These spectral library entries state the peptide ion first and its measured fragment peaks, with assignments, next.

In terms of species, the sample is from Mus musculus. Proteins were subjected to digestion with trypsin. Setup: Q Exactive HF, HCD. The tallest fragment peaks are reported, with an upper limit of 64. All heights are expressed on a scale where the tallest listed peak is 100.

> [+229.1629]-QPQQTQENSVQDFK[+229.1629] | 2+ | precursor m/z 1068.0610
(125.345) 4
(131.315) 4
(136.063) 4
(141.749) 4
(147.921) 4
(173.150) 7
(175.119) 8
(176.160) 9
(182.170) 4
(186.153) 6
(188.160) 9
(198.123) 5
(226.119) 16
(229.167) 5
(230.170) 100 tag ion
(230.177) 7
(234.027) 4
(239.114) 4
(239.918) 4
(240.098) 7
(247.197) 8
(248.181) 20
(283.140) 6
(287.191) 5
(301.428) 42
(330.233) 32 a1
(340.161) 4
(354.177) 6 int(PQQ)
(358.228) 48 b1
(376.276) 8 y1
(523.345) 47 y2
(583.342) 7 b3
(600.368) 5
(625.446) 5
(638.373) 5 y3
(711.396) 6 b4
(720.703) 4
(724.992) 7
(725.036) 5
(766.430) 7 y4
(832.612) 4
(890.646) 5
(962.443) 4
(1049.047) 4
(1062.827) 5
(1090.509) 4
(1341.480) 5
(1888.768) 5
Confidence: very high

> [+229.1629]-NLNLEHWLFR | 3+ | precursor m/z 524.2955
(120.081) 17 immonium F
(136.076) 5
(150.951) 15
(157.599) 4
(158.092) 5 y1-NH3
(159.092) 19 immonium W
(163.473) 3
(173.150) 4
(175.119) 48 y1
(190.098) 14
(196.957) 4
(221.103) 14
(228.134) 4 int(LN)
(230.171) 28 tag ion
(230.176) 6
(233.165) 5
(246.939) 7
(248.180) 6
(249.098) 14 int(EH-H2O)
(263.905) 3
(267.109) 14 int(EH)
(272.176) 20 int(WL-CO)
(282.992) 4
(290.161) 6
(296.150) 13 int(HW-CO)
(300.171) 7 int(WL)
(301.427) 58
(303.186) 4
(305.161) 29 y2-NH3
(316.218) 5 a1
(322.188) 8 y2
(323.909) 6
(324.145) 20 int(HW)
(344.213) 58 b1
(367.873) 5
(368.880) 8
(397.866) 12
(429.303) 18 a2
(435.272) 22 y3
(445.887) 5
(446.851) 4
(457.297) 56 b2
(543.345) 15 a3
(571.340) 100 b3
(582.494) 4
(604.322) 5 y4-NH3
(621.351) 53 y4
(656.430) 7 a4
(661.724) 4
(675.701) 3
(684.424) 18 b4
(711.732) 4
(725.436) 19
(725.471) 8
(741.382) 4 y5-NH3
(758.409) 28 y5
(768.447) 3
(768.914) 4
(813.467) 28 b5
(875.376) 4
(887.452) 7 y6
(1239.647) 4
(1409.738) 5
(1578.581) 4
Confidence: very high

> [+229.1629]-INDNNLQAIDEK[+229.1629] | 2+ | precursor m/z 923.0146
(134.993) 7
(155.644) 5
(158.957) 5
(161.501) 6
(171.076) 6
(188.160) 9
(230.170) 100 tag ion
(248.181) 51
(248.187) 5
(251.225) 5
(269.149) 5
(276.508) 5
(301.428) 52
(311.125) 6
(315.259) 11 a1
(325.015) 5
(343.254) 7 b1
(376.276) 29 y1
(382.037) 6
(382.167) 8
(406.382) 6
(421.960) 6
(429.160) 7
(440.097) 5
(457.298) 8 b2
(505.319) 27 y2
(531.866) 5
(572.324) 13 b3
(579.512) 6
(620.346) 10 y3
(672.647) 6
(686.366) 9 b4
(724.323) 7
(724.361) 7
(800.409) 19 b5
(930.199) 7
(1041.551) 9 b7
(1233.943) 7
(1890.794) 6
Confidence: very high

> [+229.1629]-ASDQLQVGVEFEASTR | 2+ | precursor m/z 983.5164
(138.055) 17
(157.097) 4 int(VG)
(158.093) 6 y1-NH3
(175.119) 37 y1
(187.891) 4
(188.160) 6
(193.486) 4
(194.887) 4
(204.087) 6
(230.170) 75 tag ion
(230.176) 5
(248.181) 33
(259.140) 7 y2-NH3
(273.213) 28 a1
(276.167) 6 y2
(286.140) 16 int(GVE)
(301.207) 21 b1
(301.419) 24
(301.430) 77
(356.250) 5
(357.176) 6 int(DQL)
(382.167) 6
(388.240) 6 b2
(397.538) 5
(425.850) 5
(434.236) 35 y4
(444.071) 5
(459.925) 4
(503.266) 100 b3
(508.783) 5
(520.293) 5
(603.330) 7 a4
(620.544) 4
(631.324) 43 b4
(669.557) 5
(710.346) 30 y6
(715.117) 5
(716.413) 10 a5
(721.837) 4
(731.170) 32
(744.409) 23 b5
(761.437) 7
(844.474) 17 a6
(872.467) 36 b6
(879.996) 4
(891.042) 6
(995.478) 19 y9
(1010.991) 5
(1028.557) 11 b8
(1094.546) 7 y10
(1141.456) 5
(1222.606) 6 y11
(1256.667) 6 b10
(1286.391) 5
(1297.131) 6
(1335.687) 5 y12
(1446.723) 8 y13-NH3
(1463.748) 18 y13
(1467.826) 5
(1736.836) 5
(1807.877) 6
(1808.882) 18
(1811.884) 7
(1891.119) 5
Confidence: high

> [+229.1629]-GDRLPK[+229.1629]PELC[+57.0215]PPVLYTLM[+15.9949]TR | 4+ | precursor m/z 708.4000
(120.081) 28
(133.043) 16 immonium C(cam)
(136.076) 53 immonium Y
(158.092) 16 y1-NH3
(169.133) 39
(175.119) 50 y1
(187.144) 10
(195.113) 14
(197.129) 27
(227.103) 17
(230.170) 77 tag ion
(248.181) 61
(259.140) 19 y2-NH3
(266.186) 11
(276.166) 17 y2
(284.135) 13
(294.181) 19 int(PPV)
(301.427) 25
(310.212) 11 int(PVL)
(323.234) 11
(342.177) 21
(359.203) 16 y3-CH4SO
(360.191) 15
(376.275) 22
(402.218) 19 b2
(441.944) 13
(447.312) 15
(451.274) 43 b8+++
(472.288) 22 y4-CH4SO
(479.638) 19
(511.977) 26
(512.311) 28
(529.664) 25
(529.999) 28
(532.981) 76
(536.286) 13 y4
(541.293) 11 b3-NH3
(542.313) 47 b10+++
(542.647) 54 b10+++ M+1
(544.328) 15
(554.849) 20 b6-NH3++
(558.319) 10 b3
(573.335) 61 y5-CH4SO
(574.664) 39 b11+++
(631.040) 11
(637.333) 19 y5
(654.377) 11 b4-NH3
(662.911) 12
(676.408) 36 b8++
(718.952) 11
(732.951) 21 b9++
(736.398) 88 y6-CH4SO
(767.462) 46
(767.962) 51
(798.969) 28
(799.470) 42
(800.396) 26 y6
(812.965) 14 b10++
(813.466) 15 b10++ M+1
(849.482) 100 y7-CH4SO
(913.481) 28 y7
(948.552) 32 y8-CH4SO
(1045.603) 50 y9-CH4SO
(1142.656) 18 y10-CH4SO
Confidence: very high

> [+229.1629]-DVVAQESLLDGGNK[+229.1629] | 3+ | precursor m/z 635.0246
(120.081) 6
(136.076) 4
(147.076) 15
(159.092) 7
(173.129) 8 int(SL-CO)
(175.119) 7
(181.061) 6
(183.149) 8
(188.160) 6
(199.072) 10
(199.181) 4
(200.103) 15 int(AQ)
(201.123) 8 int(SL)
(223.072) 4
(229.118) 4 int(LD)
(230.164) 2
(230.170) 76 tag ion
(230.177) 7
(240.098) 4 int(QE-H2O)
(241.082) 8
(248.181) 31
(248.187) 3
(258.108) 8 int(QE)
(301.424) 8
(307.689) 7
(309.119) 5
(310.103) 9
(312.119) 5
(313.243) 3
(327.129) 8
(345.197) 16 b1
(376.275) 25 y1
(377.239) 5
(378.233) 6
(381.140) 8
(416.271) 10 a2
(430.287) 4
(444.265) 43 b2
(473.292) 3 y2-NH3
(490.319) 11 y2
(501.324) 4
(506.282) 14
(515.340) 7 a3
(542.331) 3
(543.334) 100 b3
(544.312) 2
(547.340) 13 y3
(586.377) 4 a4
(604.362) 54 y4
(607.329) 9
(614.372) 74 b4
(631.398) 10
(658.355) 8
(701.379) 4 y5-H2O
(714.436) 9 a5
(719.389) 39 y5
(729.427) 4
(742.430) 35 b5
(757.424) 7
(832.473) 12 y6
(871.473) 16 b6
(894.480) 4
(940.494) 28 b7-H2O
(958.506) 16 b7
Confidence: very high